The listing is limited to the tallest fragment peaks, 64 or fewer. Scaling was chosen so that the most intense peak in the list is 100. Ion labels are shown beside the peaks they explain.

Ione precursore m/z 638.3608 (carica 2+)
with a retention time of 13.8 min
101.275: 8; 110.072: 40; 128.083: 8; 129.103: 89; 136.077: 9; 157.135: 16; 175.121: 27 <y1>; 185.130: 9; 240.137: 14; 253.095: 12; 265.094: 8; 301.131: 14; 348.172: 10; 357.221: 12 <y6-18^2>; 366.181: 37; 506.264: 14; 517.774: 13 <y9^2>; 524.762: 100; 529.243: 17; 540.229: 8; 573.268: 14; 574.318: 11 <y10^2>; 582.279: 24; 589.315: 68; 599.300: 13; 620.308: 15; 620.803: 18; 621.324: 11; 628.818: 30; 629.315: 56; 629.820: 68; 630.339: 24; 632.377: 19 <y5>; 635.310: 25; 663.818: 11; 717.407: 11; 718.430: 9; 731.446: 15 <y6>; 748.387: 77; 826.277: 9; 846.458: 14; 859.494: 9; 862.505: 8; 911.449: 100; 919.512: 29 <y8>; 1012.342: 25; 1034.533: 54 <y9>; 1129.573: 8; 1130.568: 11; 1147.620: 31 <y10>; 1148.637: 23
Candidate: KLDGMVSLKER (99%)
PTMs: none; Precursor error: +4.2 ppm; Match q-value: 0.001
Probable second peptide in the scan: LDHYLEETTR, charge 2, m/z 638.82; its peaks: b3 = 366.181, y4 = 506.264, b4 = 529.243, y6 = 748.387, y7 = 911.449

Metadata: Sample details: material: cells; genotype: wild type; treatment: electron donor: ethanol; dose: 20 mM; medium: sulfate basal medium with cobalt and vitamin B12; time: mid-exponential phase. The proteins had been digested by trypsin. Instrument: Orbitrap Exploris 480; fragmentation: HCD.